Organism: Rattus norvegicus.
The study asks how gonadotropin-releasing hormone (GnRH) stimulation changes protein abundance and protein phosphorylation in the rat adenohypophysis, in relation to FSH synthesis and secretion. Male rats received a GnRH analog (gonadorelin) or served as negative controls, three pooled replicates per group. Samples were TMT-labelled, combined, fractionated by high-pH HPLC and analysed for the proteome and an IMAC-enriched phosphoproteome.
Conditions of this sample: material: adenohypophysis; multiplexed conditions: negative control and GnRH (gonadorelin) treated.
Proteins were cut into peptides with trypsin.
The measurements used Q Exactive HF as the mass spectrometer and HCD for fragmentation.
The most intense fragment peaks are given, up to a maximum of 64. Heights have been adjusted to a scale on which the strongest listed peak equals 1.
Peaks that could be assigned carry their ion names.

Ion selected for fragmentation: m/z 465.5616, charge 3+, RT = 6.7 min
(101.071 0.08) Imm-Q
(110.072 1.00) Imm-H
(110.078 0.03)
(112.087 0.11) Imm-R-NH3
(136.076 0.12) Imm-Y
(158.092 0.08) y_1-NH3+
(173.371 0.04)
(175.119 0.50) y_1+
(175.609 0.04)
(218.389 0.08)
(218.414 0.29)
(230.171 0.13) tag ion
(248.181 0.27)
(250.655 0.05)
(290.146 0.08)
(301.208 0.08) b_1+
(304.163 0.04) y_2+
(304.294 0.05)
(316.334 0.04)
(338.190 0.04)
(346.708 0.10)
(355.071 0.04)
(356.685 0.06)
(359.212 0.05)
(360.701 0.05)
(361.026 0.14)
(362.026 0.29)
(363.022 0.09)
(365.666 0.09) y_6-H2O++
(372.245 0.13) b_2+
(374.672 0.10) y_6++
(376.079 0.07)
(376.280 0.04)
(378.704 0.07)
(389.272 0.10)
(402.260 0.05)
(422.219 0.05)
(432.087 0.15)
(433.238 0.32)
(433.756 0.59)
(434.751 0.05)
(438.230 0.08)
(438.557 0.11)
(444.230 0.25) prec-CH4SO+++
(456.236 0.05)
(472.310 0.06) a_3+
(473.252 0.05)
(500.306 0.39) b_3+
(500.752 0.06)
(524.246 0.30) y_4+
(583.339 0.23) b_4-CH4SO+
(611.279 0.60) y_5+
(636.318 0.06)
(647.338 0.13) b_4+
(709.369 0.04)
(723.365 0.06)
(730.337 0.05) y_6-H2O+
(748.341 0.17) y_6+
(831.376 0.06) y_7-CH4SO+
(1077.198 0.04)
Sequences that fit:
- (tmt)-AAQM(ox)HSGYQ(deam)R [secure]
Chemical formula: C55[13C]4H92N17[15N]O19S; Calculated monoisotopic mass: 1393.6611 Da; Intensity explained: 55%; Cleavages seen: 8 of 9; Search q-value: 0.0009; Neutral mass: 1393.663 Da